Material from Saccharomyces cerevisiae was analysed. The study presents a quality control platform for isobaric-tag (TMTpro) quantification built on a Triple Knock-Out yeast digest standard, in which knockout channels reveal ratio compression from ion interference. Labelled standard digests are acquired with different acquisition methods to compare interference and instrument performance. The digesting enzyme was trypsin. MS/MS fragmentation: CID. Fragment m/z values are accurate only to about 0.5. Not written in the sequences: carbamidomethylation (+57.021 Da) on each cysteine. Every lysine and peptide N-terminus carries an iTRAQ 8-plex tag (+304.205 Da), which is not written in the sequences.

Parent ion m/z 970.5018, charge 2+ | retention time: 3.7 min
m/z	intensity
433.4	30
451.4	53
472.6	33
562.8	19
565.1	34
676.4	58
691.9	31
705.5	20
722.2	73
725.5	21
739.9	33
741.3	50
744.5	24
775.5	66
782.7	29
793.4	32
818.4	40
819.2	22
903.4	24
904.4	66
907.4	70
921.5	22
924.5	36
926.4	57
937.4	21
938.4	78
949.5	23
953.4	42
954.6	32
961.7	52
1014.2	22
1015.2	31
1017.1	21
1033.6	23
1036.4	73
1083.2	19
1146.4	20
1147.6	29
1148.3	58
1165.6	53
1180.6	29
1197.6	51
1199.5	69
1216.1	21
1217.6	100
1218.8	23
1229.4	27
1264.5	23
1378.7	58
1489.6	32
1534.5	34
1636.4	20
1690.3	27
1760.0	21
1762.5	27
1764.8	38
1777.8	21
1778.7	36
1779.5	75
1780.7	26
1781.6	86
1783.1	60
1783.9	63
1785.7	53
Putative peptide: QENVEENNNNK
Reliability: firm
Modifications: only the fixed ones; Elemental formula: C65[13C]14H130N24[15N]2O30; Explained intensity: 27%; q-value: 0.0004; Measured neutral mass: 1938.989 Da
Ion assignments: 451.4 -> y1, 793.4 -> y4, 907.4 -> y5, 1036.4 -> y6, 1165.6 -> y7, 1378.7 -> y9, 676.4 -> b3, 904.4 -> b5, 1033.6 -> b6, 1147.6 -> b7, 1489.6 -> b10, 433.4 -> b1 or y1-H2O, 775.5 -> b4 or y4-H2O, 961.7 -> p-H2O²⁺